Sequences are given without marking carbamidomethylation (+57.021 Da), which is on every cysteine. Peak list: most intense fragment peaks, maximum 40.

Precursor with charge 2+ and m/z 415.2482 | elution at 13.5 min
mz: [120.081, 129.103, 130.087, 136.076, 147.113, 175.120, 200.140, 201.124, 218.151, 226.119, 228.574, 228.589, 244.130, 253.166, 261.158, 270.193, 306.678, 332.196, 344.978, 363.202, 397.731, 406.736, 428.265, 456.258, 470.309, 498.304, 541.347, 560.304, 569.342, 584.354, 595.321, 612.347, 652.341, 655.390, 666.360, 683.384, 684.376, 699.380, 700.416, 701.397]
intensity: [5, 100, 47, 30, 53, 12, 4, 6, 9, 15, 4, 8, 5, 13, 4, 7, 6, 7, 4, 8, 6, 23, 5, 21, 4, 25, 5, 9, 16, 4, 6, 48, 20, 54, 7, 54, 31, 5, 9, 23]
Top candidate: LRVENAK (90%)
Modifications: none
Chemical formula: C35H64N12O11
Theoretical neutral mass: 828.4818 Da
Error: +0.1 ppm
Share of listed intensity explained: 68%
Bonds covered: 4 of 6
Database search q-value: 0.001
Precursor neutral mass: 828.482 Da
Order not fixed by the main ion series: L1-R2, V3-E4
Assignments:
129.103 y1-H2O
683.384 b6
655.390 a6
147.113 y1
612.347 b5
130.087 y1-NH3
498.304 b4
406.736 prec-NH3 2+
253.166 b2-NH3
218.151 y2
560.304 y5
270.193 b2
332.196 y3
666.360 b6-NH3
306.678 b5 2+
595.321 b5-NH3
201.124 y2-NH3
699.380 y6-NH3
200.140 y2-H2O
470.309 a4
584.354 a5

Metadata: This one is from Homo sapiens. The study characterises the protein content of stress granules in a neural human cell model carrying wild-type FUS or the ALS-linked FUS P525L mutant. Stress granules induced by arsenite were immunoprecipitated through GFP-tagged G3BP1, with beads-only controls, in triplicate. The sample: material: stress granule immunoprecipitate; genotype: FUS P525L; treatment: anti-GFP pull-down (GFP-G3BP1); stress: sodium arsenite 0.5 mM. Enzyme: trypsin. Peptides were fragmented with HCD and the spectra were recorded on Orbitrap Exploris 480.